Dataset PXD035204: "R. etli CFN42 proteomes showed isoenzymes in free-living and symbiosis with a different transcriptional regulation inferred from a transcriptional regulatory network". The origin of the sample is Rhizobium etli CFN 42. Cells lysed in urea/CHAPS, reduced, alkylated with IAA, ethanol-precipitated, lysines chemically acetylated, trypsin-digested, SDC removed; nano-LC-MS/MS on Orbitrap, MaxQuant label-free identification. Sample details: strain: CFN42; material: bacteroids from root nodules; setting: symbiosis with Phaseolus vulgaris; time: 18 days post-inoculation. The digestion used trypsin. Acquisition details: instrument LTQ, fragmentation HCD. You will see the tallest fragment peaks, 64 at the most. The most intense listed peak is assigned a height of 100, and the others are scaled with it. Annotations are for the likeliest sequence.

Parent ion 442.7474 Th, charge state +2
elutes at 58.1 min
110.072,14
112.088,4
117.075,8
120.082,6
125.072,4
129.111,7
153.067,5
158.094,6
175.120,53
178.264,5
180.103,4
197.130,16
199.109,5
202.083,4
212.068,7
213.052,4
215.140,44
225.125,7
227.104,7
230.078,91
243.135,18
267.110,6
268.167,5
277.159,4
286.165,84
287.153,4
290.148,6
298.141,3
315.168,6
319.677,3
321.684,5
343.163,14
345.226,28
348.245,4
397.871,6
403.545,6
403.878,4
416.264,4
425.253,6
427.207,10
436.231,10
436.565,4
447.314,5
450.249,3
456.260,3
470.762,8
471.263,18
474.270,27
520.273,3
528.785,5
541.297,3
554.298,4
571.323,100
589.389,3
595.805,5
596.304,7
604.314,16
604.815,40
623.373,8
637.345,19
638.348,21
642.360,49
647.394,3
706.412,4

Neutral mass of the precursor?
Neutral mass = 2 × (m/z − 1.00728) = 883.480 Da.

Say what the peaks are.
y1 +R at 175.120, y3 +GI at 345.226, y4 +E at 474.270, y5 +P at 571.323, y5++ at 286.165, y6 +A at 642.360, y6++ at 321.684, b2 +EL at 243.135, y1-NH3 at 158.094, y4-H2O at 456.260, y5-NH3 at 554.298, y5-H2O++ at 277.159, b2-H2O at 225.125, a2 at 215.140, internal-PE-CO at 199.109, internal-PE at 227.104, internal-APE at 298.141, imm. R-NH3 at 112.088

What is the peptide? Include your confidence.
ELAPEGIR (confidence 98%)

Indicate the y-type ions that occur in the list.
y1, y3, y4, y5 and y6.

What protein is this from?
Oxidoreductase protein (RHE_CH03862, Q2K3H8), residues 196 to 203.

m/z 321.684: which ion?
The peak at m/z 321.684 comes from y6++, that is, the last 6 residues (APEGIR), charge 2+.

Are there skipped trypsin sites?
None were missed.